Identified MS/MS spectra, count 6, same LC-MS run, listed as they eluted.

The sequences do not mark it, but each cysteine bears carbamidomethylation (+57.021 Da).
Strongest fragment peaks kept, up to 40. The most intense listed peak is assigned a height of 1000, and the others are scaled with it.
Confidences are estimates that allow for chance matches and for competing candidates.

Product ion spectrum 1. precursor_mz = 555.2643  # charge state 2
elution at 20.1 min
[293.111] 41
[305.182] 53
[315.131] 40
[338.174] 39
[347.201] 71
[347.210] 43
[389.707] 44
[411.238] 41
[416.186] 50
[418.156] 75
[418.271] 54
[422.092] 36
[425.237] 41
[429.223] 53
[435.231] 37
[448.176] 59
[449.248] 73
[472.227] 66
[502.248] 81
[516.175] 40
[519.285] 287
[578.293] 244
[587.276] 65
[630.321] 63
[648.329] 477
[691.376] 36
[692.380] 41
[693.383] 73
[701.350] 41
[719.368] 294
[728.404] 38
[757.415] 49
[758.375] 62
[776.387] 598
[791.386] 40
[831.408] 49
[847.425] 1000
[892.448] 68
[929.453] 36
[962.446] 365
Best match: FDAGAEATATR
Confidence: confident, 99%
Calculated mass: 1108.5149 Da | Neutral mass: 1108.514 Da | Residues the ladder does not order: A7-T8, A9-R11
Peak identities:
[293.111] 41 [?]
[305.182] 53 [?]
[315.131] 40 [DAGA internal]
[338.174] 39 [?]
[347.201] 71 [y(3)]
[347.210] 43 [?]
[389.707] 44 [?]
[411.238] 41 [?]
[416.186] 50 [?]
[418.156] 75 [?]
[418.271] 54 [?]
[422.092] 36 [?]
[425.237] 41 [?]
[429.223] 53 [?]
[435.231] 37 [?]
[448.176] 59 [?]
[449.248] 73 [?]
[472.227] 66 [?]
[502.248] 81 [?]
[516.175] 40 [?]
[519.285] 287 [y(5)]
[578.293] 244 [?]
[587.276] 65 [?]
[630.321] 63 [y(6)-H2O]
[648.329] 477 [y(6)]
[691.376] 36 [?]
[692.380] 41 [?]
[693.383] 73 [?]
[701.350] 41 [y(7)-H2O]
[719.368] 294 [y(7)]
[728.404] 38 [?]
[757.415] 49 [?]
[758.375] 62 [y(8)-H2O]
[776.387] 598 [y(8)]
[791.386] 40 [?]
[831.408] 49 [?]
[847.425] 1000 [y(9)]
[892.448] 68 [?]
[929.453] 36 [?]
[962.446] 365 [y(10)]

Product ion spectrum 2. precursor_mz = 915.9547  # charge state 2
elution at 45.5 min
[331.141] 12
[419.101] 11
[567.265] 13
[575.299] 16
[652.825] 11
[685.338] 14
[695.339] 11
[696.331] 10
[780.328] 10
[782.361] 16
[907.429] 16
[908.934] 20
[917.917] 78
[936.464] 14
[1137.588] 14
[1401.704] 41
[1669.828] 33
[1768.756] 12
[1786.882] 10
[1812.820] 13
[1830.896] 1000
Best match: AQMVHQSLTPYAEDLK
Confidence: probable, 90%
Calculated mass: 1829.8982 Da | Neutral mass: 1829.895 Da | Residues the ladder does not order: A1-M3, T9-Y11, A12-K16
Peak identities:
[331.141] 12 [b(3)]
[419.101] 11 [?]
[567.265] 13 [b(5)]
[575.299] 16 [y(5)]
[652.825] 11 [?]
[685.338] 14 [?]
[695.339] 11 [b(6)]
[696.331] 10 [?]
[780.328] 10 [?]
[782.361] 16 [b(7)]
[907.429] 16 [parent-NH3 2+]
[908.934] 20 [?]
[917.917] 78 [?]
[936.464] 14 [y(8)]
[1137.588] 14 [?]
[1401.704] 41 [y(12)]
[1669.828] 33 [?]
[1768.756] 12 [?]
[1786.882] 10 [?]
[1812.820] 13 [?]
[1830.896] 1000 [parent]

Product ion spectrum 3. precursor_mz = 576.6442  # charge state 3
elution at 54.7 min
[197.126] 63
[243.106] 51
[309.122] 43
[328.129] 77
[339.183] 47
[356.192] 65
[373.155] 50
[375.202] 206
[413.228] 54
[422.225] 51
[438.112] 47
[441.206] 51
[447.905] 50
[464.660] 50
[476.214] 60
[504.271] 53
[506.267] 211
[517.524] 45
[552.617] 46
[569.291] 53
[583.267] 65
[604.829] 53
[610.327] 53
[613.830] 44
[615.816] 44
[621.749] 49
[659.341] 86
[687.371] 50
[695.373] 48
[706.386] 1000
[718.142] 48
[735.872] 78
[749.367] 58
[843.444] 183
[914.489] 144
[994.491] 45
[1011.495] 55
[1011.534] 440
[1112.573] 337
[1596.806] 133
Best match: IQNFLTPAHPSALYR
Confidence: probable, 90%
Calculated mass: 1726.9155 Da | Neutral mass: 1726.911 Da | Residues the ladder does not order: I1-N3, F4-L5, P10-R15
Peak identities:
[197.126] 63 [?]
[243.106] 51 [QN internal]
[309.122] 43 [?]
[328.129] 77 [?]
[339.183] 47 [?]
[356.192] 65 [b(3)]
[373.155] 50 [?]
[375.202] 206 [NFL internal]
[413.228] 54 [?]
[422.225] 51 [y(7) 2+]
[438.112] 47 [?]
[441.206] 51 [?]
[447.905] 50 [?]
[464.660] 50 [?]
[476.214] 60 [?]
[504.271] 53 [?]
[506.267] 211 [y(9) 2+]
[517.524] 45 [?]
[552.617] 46 [?]
[569.291] 53 [?]
[583.267] 65 [?]
[604.829] 53 [y(11)-NH3 2+]
[610.327] 53 [?]
[613.830] 44 [?]
[615.816] 44 [?]
[621.749] 49 [?]
[659.341] 86 [?]
[687.371] 50 [?]
[695.373] 48 [?]
[706.386] 1000 [y(6)]
[718.142] 48 [?]
[735.872] 78 [?]
[749.367] 58 [?]
[843.444] 183 [y(7)]
[914.489] 144 [y(8)]
[994.491] 45 [?]
[1011.495] 55 [?]
[1011.534] 440 [y(9)]
[1112.573] 337 [y(10)]
[1596.806] 133 [y(14)-H2O]

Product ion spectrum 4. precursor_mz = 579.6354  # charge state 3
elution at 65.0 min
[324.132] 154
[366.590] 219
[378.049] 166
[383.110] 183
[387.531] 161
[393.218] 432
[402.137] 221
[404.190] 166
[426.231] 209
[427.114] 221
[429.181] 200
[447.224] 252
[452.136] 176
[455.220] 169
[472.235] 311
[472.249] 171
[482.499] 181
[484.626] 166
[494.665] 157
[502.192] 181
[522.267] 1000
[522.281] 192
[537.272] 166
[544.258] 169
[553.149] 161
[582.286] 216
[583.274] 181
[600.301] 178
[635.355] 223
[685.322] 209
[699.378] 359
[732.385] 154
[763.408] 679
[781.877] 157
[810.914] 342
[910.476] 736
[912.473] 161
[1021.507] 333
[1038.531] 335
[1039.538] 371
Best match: VQDDKLQFQLEAFR
Confidence: probable, 90%
Calculated mass: 1735.8893 Da | Neutral mass: 1735.884 Da | Residues the ladder does not order: V1-L6, A12-R14
Peak identities:
[324.132] 154 [?]
[366.590] 219 [?]
[378.049] 166 [?]
[383.110] 183 [?]
[387.531] 161 [?]
[393.218] 432 [y(3)]
[402.137] 221 [?]
[404.190] 166 [QFQ internal]
[426.231] 209 [?]
[427.114] 221 [?]
[429.181] 200 [?]
[447.224] 252 [y(7)-NH3 2+]
[452.136] 176 [?]
[455.220] 169 [?]
[472.235] 311 [?]
[472.249] 171 [?]
[482.499] 181 [?]
[484.626] 166 [?]
[494.665] 157 [?]
[502.192] 181 [?]
[522.267] 1000 [y(4)]
[522.281] 192 [?]
[537.272] 166 [?]
[544.258] 169 [?]
[553.149] 161 [?]
[582.286] 216 [?]
[583.274] 181 [?]
[600.301] 178 [?]
[635.355] 223 [y(5)]
[685.322] 209 [?]
[699.378] 359 [b(6)]
[732.385] 154 [?]
[763.408] 679 [y(6)]
[781.877] 157 [?]
[810.914] 342 [y(13)-NH3 2+]
[910.476] 736 [y(7)]
[912.473] 161 [?]
[1021.507] 333 [y(8)-NH3]
[1038.531] 335 [y(8)]
[1039.538] 371 [y(8) isotope]

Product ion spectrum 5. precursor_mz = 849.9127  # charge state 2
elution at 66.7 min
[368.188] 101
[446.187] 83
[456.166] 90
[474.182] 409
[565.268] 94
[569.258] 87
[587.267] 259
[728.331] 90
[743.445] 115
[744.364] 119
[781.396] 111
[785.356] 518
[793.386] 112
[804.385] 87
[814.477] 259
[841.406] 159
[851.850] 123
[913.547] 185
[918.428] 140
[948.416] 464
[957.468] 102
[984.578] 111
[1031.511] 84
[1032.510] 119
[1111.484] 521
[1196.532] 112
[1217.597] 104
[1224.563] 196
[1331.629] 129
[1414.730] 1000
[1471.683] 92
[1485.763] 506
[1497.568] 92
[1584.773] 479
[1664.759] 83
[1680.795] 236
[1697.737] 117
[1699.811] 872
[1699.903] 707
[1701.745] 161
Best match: NPGVNWINNLETDGR
Confidence: confident, 99%
Calculated mass: 1697.8121 Da | Neutral mass: 1697.811 Da | Residues the ladder does not order: G3-V4, N9-R15
Peak identities:
[368.188] 101 [b(4)]
[446.187] 83 [?]
[456.166] 90 [?]
[474.182] 409 [?]
[565.268] 94 [?]
[569.258] 87 [?]
[587.267] 259 [?]
[728.331] 90 [?]
[743.445] 115 [?]
[744.364] 119 [y(13) 2+]
[781.396] 111 [b(7)]
[785.356] 518 [?]
[793.386] 112 [?]
[804.385] 87 [y(7)]
[814.477] 259 [?]
[841.406] 159 [parent-NH3 2+]
[851.850] 123 [?]
[913.547] 185 [?]
[918.428] 140 [y(8)]
[948.416] 464 [?]
[957.468] 102 [?]
[984.578] 111 [?]
[1031.511] 84 [y(9)]
[1032.510] 119 [?]
[1111.484] 521 [?]
[1196.532] 112 [?]
[1217.597] 104 [y(10)]
[1224.563] 196 [?]
[1331.629] 129 [y(11)]
[1414.730] 1000 [?]
[1471.683] 92 [?]
[1485.763] 506 [?]
[1497.568] 92 [?]
[1584.773] 479 [y(14)]
[1664.759] 83 [?]
[1680.795] 236 [?]
[1697.737] 117 [?]
[1699.811] 872 [?]
[1699.903] 707 [?]
[1701.745] 161 [?]
Probably mixed in: ITAPDM(+15.99)AAVAGAANVAIK, charge 2, m/z 850.45; its peaks: y(9) 814.477, y(10) 913.547, b(10) 957.468, y(11) 984.578, y(15) 1414.730, y(16) 1485.763

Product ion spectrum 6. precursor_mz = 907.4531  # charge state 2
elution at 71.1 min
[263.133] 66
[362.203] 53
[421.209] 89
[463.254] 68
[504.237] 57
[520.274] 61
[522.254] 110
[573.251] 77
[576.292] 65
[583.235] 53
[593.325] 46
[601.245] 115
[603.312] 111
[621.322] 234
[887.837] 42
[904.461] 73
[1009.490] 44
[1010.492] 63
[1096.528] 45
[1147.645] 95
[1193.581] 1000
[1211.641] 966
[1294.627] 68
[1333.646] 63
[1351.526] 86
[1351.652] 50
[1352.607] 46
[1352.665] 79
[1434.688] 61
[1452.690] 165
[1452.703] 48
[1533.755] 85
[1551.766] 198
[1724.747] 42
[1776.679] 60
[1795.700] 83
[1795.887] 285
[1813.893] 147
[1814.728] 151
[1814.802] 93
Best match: YVVTGTPSPSDLTYWK
Confidence: probable, 90%
Calculated mass: 1812.8934 Da | Neutral mass: 1812.892 Da | Residues the ladder does not order: Y1-V2, P9-K16
Peak identities:
[263.133] 66 [?]
[362.203] 53 [b(3)]
[421.209] 89 [?]
[463.254] 68 [b(4)]
[504.237] 57 [?]
[520.274] 61 [b(5)]
[522.254] 110 [?]
[573.251] 77 [?]
[576.292] 65 [?]
[583.235] 53 [?]
[593.325] 46 [a(6)]
[601.245] 115 [?]
[603.312] 111 [b(6)-H2O]
[621.322] 234 [b(6)]
[887.837] 42 [?]
[904.461] 73 [?]
[1009.490] 44 [y(8)]
[1010.492] 63 [?]
[1096.528] 45 [y(9)]
[1147.645] 95 [?]
[1193.581] 1000 [y(10)]
[1211.641] 966 [?]
[1294.627] 68 [y(11)]
[1333.646] 63 [y(12)-H2O]
[1351.526] 86 [?]
[1351.652] 50 [y(12)]
[1352.607] 46 [?]
[1352.665] 79 [y(12) isotope]
[1434.688] 61 [y(13)-H2O]
[1452.690] 165 [?]
[1452.703] 48 [y(13)]
[1533.755] 85 [y(14)-H2O]
[1551.766] 198 [y(14)]
[1724.747] 42 [?]
[1776.679] 60 [?]
[1795.700] 83 [?]
[1795.887] 285 [?]
[1813.893] 147 [parent]
[1814.728] 151 [?]
[1814.802] 93 [?]

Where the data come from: Proteins were digested with trypsin. Acquired on timsTOF Pro.